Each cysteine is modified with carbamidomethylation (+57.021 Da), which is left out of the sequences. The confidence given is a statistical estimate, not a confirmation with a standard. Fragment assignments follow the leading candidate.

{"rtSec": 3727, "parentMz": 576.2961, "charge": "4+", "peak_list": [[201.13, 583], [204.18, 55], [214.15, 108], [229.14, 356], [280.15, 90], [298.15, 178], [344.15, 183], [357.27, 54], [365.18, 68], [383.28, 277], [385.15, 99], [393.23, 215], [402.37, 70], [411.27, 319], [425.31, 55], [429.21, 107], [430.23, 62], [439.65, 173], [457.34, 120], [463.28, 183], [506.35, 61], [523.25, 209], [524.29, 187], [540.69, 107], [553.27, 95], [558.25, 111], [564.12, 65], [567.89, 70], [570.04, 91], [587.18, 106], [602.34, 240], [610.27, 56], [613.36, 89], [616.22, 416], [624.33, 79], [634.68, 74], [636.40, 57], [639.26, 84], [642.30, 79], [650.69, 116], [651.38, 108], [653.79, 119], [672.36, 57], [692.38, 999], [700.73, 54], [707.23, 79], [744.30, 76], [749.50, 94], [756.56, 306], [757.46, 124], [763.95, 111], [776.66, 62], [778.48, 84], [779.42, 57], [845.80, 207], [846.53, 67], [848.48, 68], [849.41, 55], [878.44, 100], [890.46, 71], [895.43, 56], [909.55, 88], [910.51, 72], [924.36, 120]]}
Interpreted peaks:
  204.18 y2
  587.18 y11++
  650.69 y12++
  763.95 y14++
  845.80 y15++
  616.22 y17+++
  692.38 y19+++
  229.14 b2
  344.15 b3
  457.34 b4
  613.36 b6
  201.13 a2
  429.21 a4
Best hit: DLDLGVYLLQETDSHGKVDGK
Conf.: firm
Not ruled out: -
PTMs: none | Chemical formula: C100H160N26O36 | Theoretical neutral mass: 2301.1489 Da | Mass error: +2.8 ppm | Bond coverage: 8 of 20 | Source protein: Uncharacterized protein (L860_00850, A0A9X5LUT5) | Position in protein: 134-154 | Order taken from the database: D1-L2, G5-V6, E11-D19, G20-K21

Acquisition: The analysed material came from Cutibacterium granulosum DSM 20700. Cleavage enzyme: trypsin. These are CID spectra acquired on Orbitrap Fusion Lumos. Fragment masses are of low resolution, good to about 0.5 m/z.